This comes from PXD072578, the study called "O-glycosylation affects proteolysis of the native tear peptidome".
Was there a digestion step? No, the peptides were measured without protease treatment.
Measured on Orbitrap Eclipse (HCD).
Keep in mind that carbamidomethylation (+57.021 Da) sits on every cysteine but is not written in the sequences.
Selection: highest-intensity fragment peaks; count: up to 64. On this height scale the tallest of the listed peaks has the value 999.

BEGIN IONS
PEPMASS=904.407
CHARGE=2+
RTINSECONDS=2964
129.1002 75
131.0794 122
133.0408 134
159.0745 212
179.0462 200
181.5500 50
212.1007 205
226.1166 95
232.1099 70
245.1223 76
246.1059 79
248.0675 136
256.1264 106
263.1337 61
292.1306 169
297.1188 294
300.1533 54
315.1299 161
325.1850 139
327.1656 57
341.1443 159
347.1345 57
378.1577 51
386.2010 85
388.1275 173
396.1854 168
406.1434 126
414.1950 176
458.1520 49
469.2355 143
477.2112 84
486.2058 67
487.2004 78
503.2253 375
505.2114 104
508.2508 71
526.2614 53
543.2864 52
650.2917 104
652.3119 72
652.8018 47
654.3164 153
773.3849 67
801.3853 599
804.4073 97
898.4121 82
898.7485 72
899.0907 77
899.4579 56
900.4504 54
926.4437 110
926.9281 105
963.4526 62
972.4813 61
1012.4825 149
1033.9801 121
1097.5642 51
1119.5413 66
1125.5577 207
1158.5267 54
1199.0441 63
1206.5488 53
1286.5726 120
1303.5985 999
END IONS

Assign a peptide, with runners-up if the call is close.
1. SASCVPGADKGQFPNLC (0.99)

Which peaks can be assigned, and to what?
[(131.0794, "a2"), (133.0408, "immonium C(cam)"), (159.0745, "b2"), (179.0462, "y1"), (226.1166, "int. PGA"), (246.1059, "b3"), (292.1306, "y2"), (325.1850, "int. PNL"), (341.1443, "int. PGAD"), (347.1345, "int. SCV"), (388.1275, "b4-H2O"), (406.1434, "b4"), (469.2355, "int. PGADK"), (477.2112, "a5"), (486.2058, "y4-NH3"), (487.2004, "b5-H2O"), (503.2253, "y4"), (505.2114, "b5"), (526.2614, "int. PGADKG"), (650.2917, "y5"), (652.3119, "y12++"), (963.4526, "y8"), (1158.5267, "b12"), (1206.5488, "y11"), (1286.5726, "y12-NH3"), (1303.5985, "y12")]

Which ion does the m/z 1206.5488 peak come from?
The ion at m/z 1206.5488 is y11, corresponding to the last 11 residues (GADKGQFPNLC), charge 1+.

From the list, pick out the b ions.
b2, b3, b4, b5 and b12.

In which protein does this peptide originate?
Lactotransferrin (LTF, P02788), residues 173 to 189.